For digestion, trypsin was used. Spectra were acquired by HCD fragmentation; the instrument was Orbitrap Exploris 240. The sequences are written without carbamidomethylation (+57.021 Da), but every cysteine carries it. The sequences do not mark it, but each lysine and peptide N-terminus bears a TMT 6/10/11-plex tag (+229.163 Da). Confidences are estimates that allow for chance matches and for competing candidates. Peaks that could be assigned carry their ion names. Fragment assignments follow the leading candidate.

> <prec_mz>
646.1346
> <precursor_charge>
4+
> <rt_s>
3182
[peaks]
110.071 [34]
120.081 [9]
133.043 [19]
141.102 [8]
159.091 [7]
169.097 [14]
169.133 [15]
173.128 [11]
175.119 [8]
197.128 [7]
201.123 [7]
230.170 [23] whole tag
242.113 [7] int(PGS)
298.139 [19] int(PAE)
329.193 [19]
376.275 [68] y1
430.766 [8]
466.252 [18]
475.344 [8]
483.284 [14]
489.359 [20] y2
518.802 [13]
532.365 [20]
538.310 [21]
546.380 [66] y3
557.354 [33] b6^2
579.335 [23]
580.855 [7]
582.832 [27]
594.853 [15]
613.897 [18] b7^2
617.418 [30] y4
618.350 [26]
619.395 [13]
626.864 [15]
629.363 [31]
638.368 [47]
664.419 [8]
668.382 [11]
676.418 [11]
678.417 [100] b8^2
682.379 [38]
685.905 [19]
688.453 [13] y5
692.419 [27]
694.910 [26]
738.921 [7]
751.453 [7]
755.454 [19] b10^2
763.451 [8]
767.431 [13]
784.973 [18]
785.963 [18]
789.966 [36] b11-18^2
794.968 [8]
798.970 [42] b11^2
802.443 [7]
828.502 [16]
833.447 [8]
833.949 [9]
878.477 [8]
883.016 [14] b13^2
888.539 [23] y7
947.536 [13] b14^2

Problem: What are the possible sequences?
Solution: GQIIKDIEPGSPAEAAGLK (99%)
Looks chimeric with: ILEATAHAQAQLGCPVIIHPGR, 4+, precursor 646.11. Ions: 175.119 -> y1, 329.193 -> y3, 466.252 -> y4, 579.335 -> y5, 692.419 -> y6, 828.502 -> b6